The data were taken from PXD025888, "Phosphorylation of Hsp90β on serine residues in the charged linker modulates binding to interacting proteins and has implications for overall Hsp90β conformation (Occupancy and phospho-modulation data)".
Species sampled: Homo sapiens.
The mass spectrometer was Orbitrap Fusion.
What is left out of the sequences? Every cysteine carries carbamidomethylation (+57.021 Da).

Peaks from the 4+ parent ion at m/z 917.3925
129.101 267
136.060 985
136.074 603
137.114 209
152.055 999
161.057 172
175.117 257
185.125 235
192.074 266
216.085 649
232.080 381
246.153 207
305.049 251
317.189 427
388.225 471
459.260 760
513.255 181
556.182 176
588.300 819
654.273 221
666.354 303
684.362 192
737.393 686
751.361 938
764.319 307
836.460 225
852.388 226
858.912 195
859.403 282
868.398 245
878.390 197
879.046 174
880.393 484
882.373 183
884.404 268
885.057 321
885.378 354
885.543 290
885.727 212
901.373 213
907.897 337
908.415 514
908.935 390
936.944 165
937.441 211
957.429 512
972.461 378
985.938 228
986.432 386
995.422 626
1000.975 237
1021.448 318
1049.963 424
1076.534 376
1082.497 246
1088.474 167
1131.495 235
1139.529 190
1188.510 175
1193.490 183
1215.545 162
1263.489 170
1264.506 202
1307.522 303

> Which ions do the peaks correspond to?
[(175.117, "y1"), (246.153, "y2"), (317.189, "y3"), (388.225, "y4"), (459.260, "y5"), (588.300, "y6"), (751.361, "y7"), (880.393, "y8"), (995.422, "y9"), (666.354, "b7"), (737.393, "b8"), (836.460, "b9"), (907.897, "b18^2"), (957.429, "b19^2"), (985.938, "b20^2"), (1021.448, "b21^2"), (1049.963, "b22^2"), (1131.495, "b23^2"), (1188.510, "b24^2"), (1193.490, "y11-98"), (1307.522, "y12-98"), (654.273, "y12-98^2"), (764.319, "y14-98^2"), (1076.534, "b13-98"), (858.912, "b18-98^2"), (936.944, "b20-98^2"), (972.461, "b21-98^2"), (1000.975, "b22-98^2"), (1082.497, "b23-98^2"), (1139.529, "b24-98^2"), (1263.489, "b25-17^2"), (136.074, "imm(Y)"), (859.403, "b18-98^2+i"), (937.441, "b20-98^2+i"), (986.432, "b20^2+i")]

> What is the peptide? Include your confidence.
RQAPGVGAVGGGS(ph)PEREEVGAGYNS(ph)EDEYEAAAAR (0.99)

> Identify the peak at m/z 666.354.
The peak at m/z 666.354 is b7: the first 7 residues (RQAPGVG), charge 1+.

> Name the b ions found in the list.
b7, b8, b9, b18, b19, b20, b21, b22, b23 and b24.

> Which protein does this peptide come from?
OTU domain-containing protein 5 (OTUD5, Q96G74), residues 153 to 187.

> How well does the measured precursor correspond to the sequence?
Compared with the calculated m/z (917.3928), the error amounts to -0.3 ppm.